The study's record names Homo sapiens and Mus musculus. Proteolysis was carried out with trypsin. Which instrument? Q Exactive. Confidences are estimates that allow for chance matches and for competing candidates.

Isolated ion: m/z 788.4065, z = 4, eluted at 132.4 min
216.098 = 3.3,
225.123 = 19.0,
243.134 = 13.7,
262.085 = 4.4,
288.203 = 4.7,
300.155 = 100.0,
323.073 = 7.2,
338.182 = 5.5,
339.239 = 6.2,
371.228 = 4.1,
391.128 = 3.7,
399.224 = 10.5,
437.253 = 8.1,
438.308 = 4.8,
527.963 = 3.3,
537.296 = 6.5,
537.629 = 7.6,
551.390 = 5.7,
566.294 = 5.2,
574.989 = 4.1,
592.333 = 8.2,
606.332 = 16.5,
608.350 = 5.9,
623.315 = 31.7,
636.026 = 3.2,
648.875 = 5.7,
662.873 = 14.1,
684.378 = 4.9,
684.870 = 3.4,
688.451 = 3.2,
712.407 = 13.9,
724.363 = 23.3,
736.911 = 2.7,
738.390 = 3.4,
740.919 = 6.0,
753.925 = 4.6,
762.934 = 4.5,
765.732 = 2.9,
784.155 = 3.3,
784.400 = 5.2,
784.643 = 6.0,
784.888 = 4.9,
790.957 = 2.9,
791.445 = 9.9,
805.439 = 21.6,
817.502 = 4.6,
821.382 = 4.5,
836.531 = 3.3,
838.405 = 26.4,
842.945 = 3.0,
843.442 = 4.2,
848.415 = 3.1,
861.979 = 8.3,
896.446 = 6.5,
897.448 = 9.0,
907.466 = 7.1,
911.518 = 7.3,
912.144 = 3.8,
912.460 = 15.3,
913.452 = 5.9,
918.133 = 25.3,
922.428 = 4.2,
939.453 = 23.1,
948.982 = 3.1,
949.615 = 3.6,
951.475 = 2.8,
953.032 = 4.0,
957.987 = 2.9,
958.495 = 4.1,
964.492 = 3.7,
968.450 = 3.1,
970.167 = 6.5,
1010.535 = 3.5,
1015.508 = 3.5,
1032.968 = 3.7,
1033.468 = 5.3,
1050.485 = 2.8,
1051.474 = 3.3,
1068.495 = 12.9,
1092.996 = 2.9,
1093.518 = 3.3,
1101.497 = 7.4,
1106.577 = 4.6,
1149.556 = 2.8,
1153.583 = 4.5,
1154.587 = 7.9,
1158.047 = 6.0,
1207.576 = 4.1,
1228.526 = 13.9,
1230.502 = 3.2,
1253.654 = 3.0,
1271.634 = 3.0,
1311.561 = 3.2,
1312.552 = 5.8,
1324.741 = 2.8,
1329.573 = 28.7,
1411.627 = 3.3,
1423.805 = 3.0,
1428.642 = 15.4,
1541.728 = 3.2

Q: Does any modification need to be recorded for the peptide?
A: The answer is yes: acetylation on the N-terminus and carbamidomethylation on C19.

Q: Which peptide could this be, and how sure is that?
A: (+42.01)-SIGVPIKVLHEAEGHIVTC(+57.02)ETNTGEVYR, 99%

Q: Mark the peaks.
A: 216.098 (internal-TN) | 225.123 (b2-18) | 243.134 (b2) | 262.085 (internal-TC(+57.02)) | 300.155 (b3) | 338.182 (y2) | 339.239 (internal-PIK) | 371.228 (a4) | 391.128 (internal-TC(+57.02)E) | 399.224 (b4) | 437.253 (y3) | 438.308 (internal-VPIK) | 537.296 (b15^3) | 537.629 (b15^3 isotope) | 551.390 (internal-PIKVL) | 566.294 (y4) | 574.989 (b16^3) | 623.315 (y5) | 688.451 (internal-PIKVLH) | 724.363 (y6) | 736.911 (b14^2) | 784.155 (precursor-17^4) | 784.400 (precursor-17^4 isotope) | 805.439 (b15^2) | 821.382 (y7-17) | 836.531 (b8) | 838.405 (y7) | 843.442 (b23^3) | 861.979 (b16^2) | 911.518 (b17^2) | 918.133 (y24^3) | 922.428 (y8-17) | 939.453 (y8) | 949.615 (b9) | 953.032 (b18-18^2) | 968.450 (y17^2) | 970.167 (y26^3) | 1032.968 (y18^2) | 1033.468 (y18^2 isotope) | 1050.485 (y9-18) | 1051.474 (y9-17) | 1068.495 (y9) | 1092.996 (y19-17^2) | 1101.497 (y19^2) | 1106.577 (b20^2) | 1158.047 (y20^2) | 1207.576 (y21^2) | 1228.526 (y10) | 1271.634 (y22^2) | 1311.561 (y11-18) | 1312.552 (y11-17) | 1329.573 (y11) | 1411.627 (y12-17) | 1428.642 (y12) | 1541.728 (y13)

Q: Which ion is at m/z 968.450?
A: The ion y17^2 gives the peak at m/z 968.450; it corresponds to the last 17 residues (AEGHIVTCETNTGEVYR), charge 2+.

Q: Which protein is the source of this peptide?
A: Small nuclear ribonucleoprotein Sm D3 (SNRPD3, P62318, Homo sapiens), residues 2 to 29; it is shared, with other genes numbering 1.

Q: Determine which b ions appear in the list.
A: b2, b3, b4, b8, b9, b14, b15, b16, b17, b20 and b23.

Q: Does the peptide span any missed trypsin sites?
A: Missed after K7; count 1.